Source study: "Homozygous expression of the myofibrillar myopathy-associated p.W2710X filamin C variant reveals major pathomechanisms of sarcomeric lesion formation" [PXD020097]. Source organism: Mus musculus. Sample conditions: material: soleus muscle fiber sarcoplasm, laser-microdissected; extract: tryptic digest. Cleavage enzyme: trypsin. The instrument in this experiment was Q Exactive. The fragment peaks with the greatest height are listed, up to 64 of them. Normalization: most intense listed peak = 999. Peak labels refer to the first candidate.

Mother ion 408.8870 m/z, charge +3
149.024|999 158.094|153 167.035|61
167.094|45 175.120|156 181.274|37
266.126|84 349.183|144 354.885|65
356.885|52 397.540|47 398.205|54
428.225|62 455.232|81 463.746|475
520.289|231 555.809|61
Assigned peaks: a2 at 158.09; y1 at 175.12; int(AH[Carbamidomethyl]) at 266.13; y3 at 349.18; y7++ at 428.23; y8-NH3++ at 455.23; y8++ at 463.75; y9++ at 520.29; y10++ at 555.81
Possible identities:
#1 NALAH[Carbamidomethyl]ALQSSR 70%
#2 something else 30%
Neutral mass: 1223.639 Da